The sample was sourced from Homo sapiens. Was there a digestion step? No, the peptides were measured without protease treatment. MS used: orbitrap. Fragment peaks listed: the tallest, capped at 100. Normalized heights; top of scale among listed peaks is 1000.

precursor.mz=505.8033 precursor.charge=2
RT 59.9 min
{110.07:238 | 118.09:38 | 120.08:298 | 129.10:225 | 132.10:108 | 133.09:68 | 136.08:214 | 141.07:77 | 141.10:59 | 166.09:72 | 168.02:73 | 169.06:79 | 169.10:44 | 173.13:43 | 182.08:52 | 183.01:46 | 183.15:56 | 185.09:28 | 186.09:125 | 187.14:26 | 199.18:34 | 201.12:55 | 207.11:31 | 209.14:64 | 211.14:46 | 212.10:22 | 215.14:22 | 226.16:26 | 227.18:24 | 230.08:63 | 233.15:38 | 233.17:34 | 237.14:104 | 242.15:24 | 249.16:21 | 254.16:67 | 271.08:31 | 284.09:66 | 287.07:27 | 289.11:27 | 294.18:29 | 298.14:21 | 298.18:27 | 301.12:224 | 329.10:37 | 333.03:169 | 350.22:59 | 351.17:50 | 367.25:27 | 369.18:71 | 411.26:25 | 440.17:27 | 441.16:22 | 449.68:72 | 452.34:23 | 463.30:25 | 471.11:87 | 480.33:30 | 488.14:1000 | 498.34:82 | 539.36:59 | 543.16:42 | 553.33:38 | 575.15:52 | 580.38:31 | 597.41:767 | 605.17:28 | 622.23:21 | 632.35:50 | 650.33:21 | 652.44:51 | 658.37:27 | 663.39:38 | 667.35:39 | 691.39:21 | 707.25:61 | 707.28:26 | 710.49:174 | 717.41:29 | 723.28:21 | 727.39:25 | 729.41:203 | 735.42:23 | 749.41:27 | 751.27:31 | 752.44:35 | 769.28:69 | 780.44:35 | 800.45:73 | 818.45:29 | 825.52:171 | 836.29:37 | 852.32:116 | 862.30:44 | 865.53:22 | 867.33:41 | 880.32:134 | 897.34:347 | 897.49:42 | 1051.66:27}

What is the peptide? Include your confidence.
ANDIPRILV
Confidence: 0.99

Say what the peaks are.
y1 118.09, b2-NH3 169.06, b2 186.09, b3-NH3 284.09, b3 301.12, int. IPR 367.25, int. IPRI 480.33, y5-NH3 580.38, y5 597.41, b6-NH3 650.33, b6 667.35, y6 710.49, a7 752.44, b7 780.44, y7 825.52
Probable second peptide in the scan: LPAPSWRAL (2+, m/z 505.79): y1 132.10, b2 211.14, y5 632.35, y6 729.41, y7 800.45, y8 897.49